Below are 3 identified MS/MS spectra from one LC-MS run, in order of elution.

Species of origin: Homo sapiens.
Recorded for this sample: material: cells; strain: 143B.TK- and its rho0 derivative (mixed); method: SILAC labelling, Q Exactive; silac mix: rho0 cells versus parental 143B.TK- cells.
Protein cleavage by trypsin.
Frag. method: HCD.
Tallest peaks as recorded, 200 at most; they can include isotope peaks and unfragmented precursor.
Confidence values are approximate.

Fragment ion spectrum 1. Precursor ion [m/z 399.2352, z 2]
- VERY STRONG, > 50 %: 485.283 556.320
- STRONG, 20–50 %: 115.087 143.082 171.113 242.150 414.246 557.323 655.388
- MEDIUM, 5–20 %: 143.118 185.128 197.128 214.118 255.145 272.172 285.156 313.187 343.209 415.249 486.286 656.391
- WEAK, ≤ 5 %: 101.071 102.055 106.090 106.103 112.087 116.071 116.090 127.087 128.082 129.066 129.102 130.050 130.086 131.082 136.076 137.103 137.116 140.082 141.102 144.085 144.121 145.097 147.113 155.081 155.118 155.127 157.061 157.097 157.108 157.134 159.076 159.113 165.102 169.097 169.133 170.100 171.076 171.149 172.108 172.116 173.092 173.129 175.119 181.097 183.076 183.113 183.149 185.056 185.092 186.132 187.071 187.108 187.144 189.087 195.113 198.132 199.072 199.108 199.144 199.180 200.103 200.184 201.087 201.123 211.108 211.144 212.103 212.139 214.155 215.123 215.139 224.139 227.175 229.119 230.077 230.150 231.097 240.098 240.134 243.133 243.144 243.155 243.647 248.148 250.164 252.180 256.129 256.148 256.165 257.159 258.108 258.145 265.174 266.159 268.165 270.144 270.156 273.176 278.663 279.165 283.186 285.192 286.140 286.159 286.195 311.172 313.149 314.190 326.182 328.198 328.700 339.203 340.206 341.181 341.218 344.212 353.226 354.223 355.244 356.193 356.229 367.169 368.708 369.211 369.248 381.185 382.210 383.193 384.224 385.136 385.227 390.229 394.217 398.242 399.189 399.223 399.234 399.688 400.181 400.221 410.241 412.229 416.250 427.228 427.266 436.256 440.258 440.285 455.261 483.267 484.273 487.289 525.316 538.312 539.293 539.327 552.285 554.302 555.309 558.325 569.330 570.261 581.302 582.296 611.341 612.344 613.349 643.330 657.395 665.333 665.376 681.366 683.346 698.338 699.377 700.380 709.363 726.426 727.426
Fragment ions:
| m/z | ion |
|---|---|
| 175.119 | y1 +R |
| 272.172 | y2 +P |
| 343.209 | y3 +A |
| 414.246 | y4 +A |
| 485.283 | y5 +A |
| 243.144 | y5++ |
| 556.320 | y6 +A |
| 278.663 | y6++ |
| 655.388 | y7 +V |
| 328.198 | y7++ |
| 726.426 | y8 +A |
| 143.082 | b2 +AA |
| 242.150 | b3 +V |
| 313.187 | b4 +A |
| 384.224 | b5 +A |
| 455.261 | b6 +A |
| 157.108 | y1-H2O |
| 255.145 | y2-NH3 |
| 326.182 | y3-NH3 |
| 539.293 | y6-NH3 |
| 224.139 | b3-H2O |
| 115.087 | a2 |
| 214.155 | a3 |
| 285.192 | a4 |
| 356.229 | a5 |
| 427.266 | a6 |
| 390.229 | precursor-H2O++ |
| 399.234 | precursor++ |
| 141.102 | int(AP-CO) |
| 143.118 | int(AV-CO) |
| 169.097 | int(AP) |
| 171.113 | int(AV) |
| 214.118 | int(AAA) |
| 240.134 | int(AAP) |
| 285.156 | int(AAAA) |
| 311.172 | int(AAAP) |
| 112.087 | Imm-R-NH3 |
| 116.090 | a2 iso1 |
| 144.085 | b2 iso1 |
| 144.121 | int(AV-CO) iso1 |
| 170.100 | int(AP) iso1 |
| 172.116 | int(AV) iso1 |
| 215.123 | int(AAA) iso1 |
| 243.155 | b3 iso1 |
| 243.647 | y5++ iso1 |
| 256.148 | y2-NH3 iso1 |
| 273.176 | y2 iso1 |
| 279.165 | y6++ iso1 |
| 286.159 | int(AAAA) iso1 |
| 286.195 | a4 iso1 |
| 314.190 | b4 iso1 |
| 328.700 | y7++ iso1 |
| 344.212 | y3 iso1 |
| 385.227 | b5 iso1 |
| 415.249 | y4 iso1 |
| 416.250 | y4 iso2 |
| 486.286 | y5 iso1 |
| 487.289 | y5 iso2 |
| 557.323 | y6 iso1 |
| 558.325 | y6 iso2 |
| 656.391 | y7 iso1 |
| 657.395 | y7 iso2 |
| 727.426 | y8 iso1 |
Best match: AAVAAAAPR [99%]

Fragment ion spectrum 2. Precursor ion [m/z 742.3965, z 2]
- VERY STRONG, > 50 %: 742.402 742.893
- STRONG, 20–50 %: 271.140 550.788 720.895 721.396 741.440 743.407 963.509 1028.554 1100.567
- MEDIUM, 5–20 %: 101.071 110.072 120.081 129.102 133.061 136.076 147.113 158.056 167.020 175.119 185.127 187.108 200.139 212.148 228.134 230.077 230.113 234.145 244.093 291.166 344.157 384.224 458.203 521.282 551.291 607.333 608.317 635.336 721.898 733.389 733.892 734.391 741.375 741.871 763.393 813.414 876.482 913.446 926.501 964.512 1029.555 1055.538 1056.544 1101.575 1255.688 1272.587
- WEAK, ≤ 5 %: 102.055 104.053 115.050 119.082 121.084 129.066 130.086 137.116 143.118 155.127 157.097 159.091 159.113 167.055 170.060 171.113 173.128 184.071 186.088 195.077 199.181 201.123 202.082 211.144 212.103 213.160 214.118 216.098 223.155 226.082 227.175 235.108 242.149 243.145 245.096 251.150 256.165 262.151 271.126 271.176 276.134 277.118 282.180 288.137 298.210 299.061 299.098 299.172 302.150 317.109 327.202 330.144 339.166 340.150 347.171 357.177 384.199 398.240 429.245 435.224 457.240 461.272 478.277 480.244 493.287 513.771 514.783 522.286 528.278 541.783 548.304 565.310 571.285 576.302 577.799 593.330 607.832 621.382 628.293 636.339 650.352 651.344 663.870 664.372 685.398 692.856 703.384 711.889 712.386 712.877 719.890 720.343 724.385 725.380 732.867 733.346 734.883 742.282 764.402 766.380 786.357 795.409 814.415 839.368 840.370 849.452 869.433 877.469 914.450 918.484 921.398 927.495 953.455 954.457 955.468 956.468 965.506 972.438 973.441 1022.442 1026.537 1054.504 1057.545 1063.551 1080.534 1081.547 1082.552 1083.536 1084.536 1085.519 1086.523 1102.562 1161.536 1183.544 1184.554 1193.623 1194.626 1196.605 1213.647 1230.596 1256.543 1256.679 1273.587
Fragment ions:
| m/z | ion |
|---|---|
| 147.113 | y1 +K |
| 234.145 | y2 +S |
| 291.166 | y3 +G |
| 461.272 | y5 +GI |
| 548.304 | y6 +S |
| 635.336 | y7 +S |
| 763.393 | y8 +Q |
| 876.482 | y9 +L |
| 963.509 | y10 +S |
| 1100.567 | y11 +H |
| 550.788 | y11++ |
| 1213.647 | y12 +L |
| 607.333 | y12++ |
| 663.870 | y13++ +L |
| 158.056 | b1 +[Carbamyl]-N |
| 271.140 | b2 +L |
| 384.224 | b3 +L |
| 521.282 | b4 +H |
| 608.317 | b5 +S |
| 849.452 | b7 +LQ |
| 1080.534 | b10 +SSG |
| 1193.623 | b11 +I |
| 129.102 | y1-H2O |
| 130.086 | y1-NH3 |
| 1082.552 | y11-H2O |
| 1083.536 | y11-NH3 |
| 541.783 | y11-H2O++ |
| 703.384 | b6-H2O |
| 918.484 | b8-H2O |
| 243.145 | a2 |
| 493.287 | a4 |
| 733.389 | precursor-H2O++ |
| 143.118 | int(GI-CO) |
| 171.113 | int(GI) |
| 173.128 | int(SL-CO) |
| 199.181 | int(LL-CO) |
| 201.123 | int(SL) |
| 216.098 | int(QS) |
| 223.155 | int(LH-CO) |
| 227.175 | int(LL) |
| 228.134 | int(GIG) |
| 242.149 | int(LQ) |
| 251.150 | int(LH) |
| 101.071 | Imm-Q |
| 110.072 | Imm-H |
| 522.286 | b4 iso1 |
| 551.291 | y11++ iso1 |
| 607.832 | y12++ iso1 |
| 636.339 | y7 iso1 |
| 664.372 | y13++ iso1 |
| 764.402 | y8 iso1 |
| 964.512 | y10 iso1 |
| 1084.536 | y11-NH3 iso1 |
| 1101.575 | y11 iso1 |
| 1194.626 | b11 iso1 |
Best match: [Carbamyl]-NLLHSLQSSGIGSK [99%]

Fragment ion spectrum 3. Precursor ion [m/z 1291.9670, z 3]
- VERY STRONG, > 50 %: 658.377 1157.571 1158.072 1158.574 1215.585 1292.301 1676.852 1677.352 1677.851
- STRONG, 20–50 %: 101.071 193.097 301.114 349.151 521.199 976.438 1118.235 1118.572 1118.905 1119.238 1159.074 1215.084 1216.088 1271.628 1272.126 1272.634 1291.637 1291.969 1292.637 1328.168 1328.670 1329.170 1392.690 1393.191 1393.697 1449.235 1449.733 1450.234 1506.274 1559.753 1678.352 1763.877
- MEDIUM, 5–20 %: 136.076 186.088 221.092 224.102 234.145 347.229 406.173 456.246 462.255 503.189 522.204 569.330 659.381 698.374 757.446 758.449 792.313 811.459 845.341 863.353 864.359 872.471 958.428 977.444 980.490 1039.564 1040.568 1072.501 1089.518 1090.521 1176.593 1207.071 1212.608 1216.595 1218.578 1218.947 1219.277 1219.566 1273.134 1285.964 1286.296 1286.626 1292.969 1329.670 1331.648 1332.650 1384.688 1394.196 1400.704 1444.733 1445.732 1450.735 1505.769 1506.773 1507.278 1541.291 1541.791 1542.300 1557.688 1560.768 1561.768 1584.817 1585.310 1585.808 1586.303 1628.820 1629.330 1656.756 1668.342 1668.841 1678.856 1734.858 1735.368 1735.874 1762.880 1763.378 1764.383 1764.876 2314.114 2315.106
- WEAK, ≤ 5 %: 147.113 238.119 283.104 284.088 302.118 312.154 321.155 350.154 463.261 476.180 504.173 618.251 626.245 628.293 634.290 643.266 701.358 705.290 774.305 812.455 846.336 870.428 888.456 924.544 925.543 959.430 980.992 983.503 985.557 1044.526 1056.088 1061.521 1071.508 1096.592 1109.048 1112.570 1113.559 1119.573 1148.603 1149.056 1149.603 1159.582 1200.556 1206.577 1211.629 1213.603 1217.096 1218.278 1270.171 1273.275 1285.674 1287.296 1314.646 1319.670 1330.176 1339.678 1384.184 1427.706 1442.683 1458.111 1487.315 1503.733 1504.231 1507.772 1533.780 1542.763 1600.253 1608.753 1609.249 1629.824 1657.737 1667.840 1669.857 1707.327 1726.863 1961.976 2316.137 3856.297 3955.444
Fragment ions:
| m/z | ion |
|---|---|
| 147.113 | y1 +K |
| 234.145 | y2 +S |
| 347.229 | y3 +L |
| 462.255 | y4 +D |
| 658.377 | y6 +PV |
| 757.446 | y7 +V |
| 872.471 | y8 +D |
| 985.557 | y9 +L |
| 1285.674 | y11 +HY |
| 1400.704 | y12 +D |
| 980.490 | y17++ |
| 1044.526 | y18++ +Q |
| 1109.048 | y19++ +E |
| 1157.571 | y20++ +P |
| 1215.084 | y21++ +D |
| 1271.628 | y22++ +L |
| 1328.168 | y23++ +L |
| 1392.690 | y24++ +E |
| 1449.235 | y25++ +L |
| 1505.769 | y26++ +L |
| 1541.291 | y27++ +A |
| 1584.817 | y28++ +S |
| 1676.852 | y30++ +PS |
| 1762.880 | y32++ +GD |
| 1218.278 | y33+++ +Q |
| 1272.634 | y34+++ +Y |
| 221.092 | b2 +GY |
| 349.151 | b3 +Q |
| 406.173 | b4 +G |
| 521.199 | b5 +D |
| 618.251 | b6 +P |
| 705.290 | b7 +S |
| 792.313 | b8 +S |
| 863.353 | b9 +A |
| 976.438 | b10 +L |
| 1089.518 | b11 +L |
| 1331.648 | b13 +EL |
| 1444.733 | b14 +L |
| 1559.753 | b15 +D |
| 1149.056 | y20-NH3++ |
| 1206.577 | y21-NH3++ |
| 1384.184 | y24-NH3++ |
| 1667.840 | y30-H2O++ |
| 1668.342 | y30-NH3++ |
| 503.189 | b5-H2O |
| 504.173 | b5-NH3 |
| 774.305 | b8-H2O |
| 845.341 | b9-H2O |
| 958.428 | b10-H2O |
| 1071.508 | b11-H2O |
| 1072.501 | b11-NH3 |
| 1200.556 | b12-H2O |
| 1427.706 | b14-NH3 |
| 193.097 | a2 |
| 321.155 | a3 |
| 1061.521 | a11 |
| 1285.964 | precursor-NH3+++ |
| 1291.637 | precursor+++ |
| 186.088 | int(QG) |
| 301.114 | int(QGD) |
| 312.154 | int(DVP) |
| 456.246 | int(PSSAL) |
| 569.330 | int(PSSALL) |
| 101.071 | Imm-Q |
| 136.076 | Imm-Y |
| 302.118 | int(QGD) iso1 |
| 350.154 | b3 iso1 |
| 463.261 | y4 iso1 |
| 522.204 | b5 iso1 |
| 659.381 | y6 iso1 |
| 758.449 | y7 iso1 |
| 864.359 | b9 iso1 |
| 959.430 | b10-H2O iso1 |
| 977.444 | b10 iso1 |
| 980.992 | y17++ iso1 |
| 1090.521 | b11 iso1 |
| 1158.072 | y20++ iso1 |
| 1158.574 | y20++ iso2 |
| 1159.074 | y20++ iso3 |
| 1207.071 | y21-NH3++ iso1 |
| 1215.585 | y21++ iso1 |
| 1216.088 | y21++ iso2 |
| 1216.595 | y21++ iso3 |
| 1272.126 | y22++ iso1 |
| 1286.296 | precursor-NH3+++ iso1 |
| 1286.626 | precursor-NH3+++ iso2 |
| 1291.969 | precursor+++ iso1 |
| 1292.301 | precursor+++ iso2 |
| 1292.637 | precursor+++ iso3 |
| 1328.670 | y23++ iso1 |
| 1329.170 | y23++ iso2 |
| 1329.670 | y23++ iso3 |
| 1332.650 | b13 iso1 |
| 1384.688 | y24-NH3++ iso1 |
| 1393.191 | y24++ iso1 |
| 1393.697 | y24++ iso2 |
| 1394.196 | y24++ iso3 |
| 1445.732 | b14 iso1 |
| 1449.733 | y25++ iso1 |
| 1450.234 | y25++ iso2 |
| 1450.735 | y25++ iso3 |
| 1506.274 | y26++ iso1 |
| 1506.773 | y26++ iso2 |
| 1507.278 | y26++ iso3 |
| 1541.791 | y27++ iso1 |
| 1542.300 | y27++ iso2 |
| 1560.768 | b15 iso1 |
| 1561.768 | b15 iso2 |
| 1585.310 | y28++ iso1 |
| 1585.808 | y28++ iso2 |
| 1586.303 | y28++ iso3 |
| 1668.841 | y30-NH3++ iso1 |
| 1677.352 | y30++ iso1 |
| 1677.851 | y30++ iso2 |
| 1678.352 | y30++ iso3 |
| 1763.378 | y32++ iso1 |
| 1763.877 | y32++ iso2 |
| 1764.383 | y32++ iso3 |
Best match: GYQGDPSSALLELLDPEQNANFLDHYLDVPVDLSK picked at isotope +1 [90%]